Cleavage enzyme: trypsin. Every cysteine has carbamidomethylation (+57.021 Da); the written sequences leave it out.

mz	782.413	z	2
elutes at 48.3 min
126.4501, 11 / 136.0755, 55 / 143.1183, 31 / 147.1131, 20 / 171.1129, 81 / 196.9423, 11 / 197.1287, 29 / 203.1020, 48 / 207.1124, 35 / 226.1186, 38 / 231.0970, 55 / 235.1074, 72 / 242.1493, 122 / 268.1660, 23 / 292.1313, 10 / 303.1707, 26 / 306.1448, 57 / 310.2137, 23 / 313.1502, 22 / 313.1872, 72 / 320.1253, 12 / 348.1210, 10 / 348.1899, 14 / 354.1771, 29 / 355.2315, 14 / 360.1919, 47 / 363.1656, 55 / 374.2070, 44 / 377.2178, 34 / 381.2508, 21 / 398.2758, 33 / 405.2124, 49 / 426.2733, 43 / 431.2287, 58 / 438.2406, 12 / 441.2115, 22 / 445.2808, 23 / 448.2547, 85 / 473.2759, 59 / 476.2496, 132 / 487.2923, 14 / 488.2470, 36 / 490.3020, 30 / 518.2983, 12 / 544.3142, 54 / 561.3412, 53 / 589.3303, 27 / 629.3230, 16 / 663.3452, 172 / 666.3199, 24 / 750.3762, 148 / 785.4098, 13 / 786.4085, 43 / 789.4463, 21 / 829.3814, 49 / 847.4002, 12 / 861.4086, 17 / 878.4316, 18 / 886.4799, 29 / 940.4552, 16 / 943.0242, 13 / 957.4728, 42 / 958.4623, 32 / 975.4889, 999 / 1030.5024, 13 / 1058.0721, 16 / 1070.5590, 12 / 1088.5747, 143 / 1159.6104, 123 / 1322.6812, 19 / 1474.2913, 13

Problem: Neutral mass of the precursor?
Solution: 1562.811 Da [(m/z − 1.00728) × 2].

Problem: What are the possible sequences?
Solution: GLAYALPQSPQQYK 0.99

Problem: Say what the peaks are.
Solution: 136.0755 immonium Y, 143.1183 a2, 147.1131 y1, 171.1129 b2, 207.1124 AY-CO internal, 226.1186 PQ internal, 235.1074 AY internal, 242.1493 b3, 292.1313 QY internal, 306.1448 AYA internal, 313.1502 PQS internal, 348.1899 LAY internal, 354.1771 PQQ internal, 377.2178 a4, 405.2124 b4, 441.2115 QSPQ internal, 448.2547 a5, 476.2496 b5, 488.2470 y8²⁺, 561.3412 a6, 589.3303 b6, 663.3452 y5, 666.3199 PQSPQQ internal, 750.3762 y6, 861.4086 y7-NH3, 878.4316 y7, 957.4728 y8-H2O, 958.4623 y8-NH3, 975.4889 y8, 1070.5590 y9-H2O, 1088.5747 y9, 1159.6104 y10, 1322.6812 y11

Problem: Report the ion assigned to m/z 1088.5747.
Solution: The peak at m/z 1088.5747 belongs to y9, i.e. the last 9 residues (LPQSPQQYK), charge 1+.

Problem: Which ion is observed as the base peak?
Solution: m/z: 975.4889 | Ion: y8 | Description: the last 8 residues (PQSPQQYK), charge 1+